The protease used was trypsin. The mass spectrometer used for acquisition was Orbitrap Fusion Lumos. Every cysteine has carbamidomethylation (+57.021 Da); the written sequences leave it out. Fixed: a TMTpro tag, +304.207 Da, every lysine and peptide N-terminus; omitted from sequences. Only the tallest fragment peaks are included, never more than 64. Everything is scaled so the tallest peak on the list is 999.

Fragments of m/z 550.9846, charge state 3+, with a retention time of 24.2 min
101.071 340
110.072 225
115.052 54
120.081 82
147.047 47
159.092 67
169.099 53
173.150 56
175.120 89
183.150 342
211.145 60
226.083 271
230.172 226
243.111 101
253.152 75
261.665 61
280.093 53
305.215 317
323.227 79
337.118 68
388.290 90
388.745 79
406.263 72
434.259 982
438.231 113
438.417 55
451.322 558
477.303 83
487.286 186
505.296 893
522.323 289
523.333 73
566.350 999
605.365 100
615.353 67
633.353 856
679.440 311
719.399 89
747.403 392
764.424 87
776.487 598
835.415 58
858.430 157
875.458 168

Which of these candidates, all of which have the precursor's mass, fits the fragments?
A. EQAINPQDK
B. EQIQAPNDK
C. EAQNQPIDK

C fits best. Matched b and y ions per candidate: 4 for A, 3 for B and 10 for C.

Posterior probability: 0.99
Interpreted peaks: 101.071 -> Imm-Q, 183.150 -> int(PI-CO), 211.145 -> int(PI), 243.111 -> int(QN), 305.215 -> intact tag, 388.745 -> y4++, 406.263 -> a1, 434.259 -> b1, 451.322 -> y1, 477.303 -> a2, 487.286 -> b2-H2O, 505.296 -> b2, 566.350 -> y2, 605.365 -> a3, 633.353 -> b3, 679.440 -> y3, 719.399 -> a4, 747.403 -> b4, 776.487 -> y4, 858.430 -> b5-NH3, 875.458 -> b5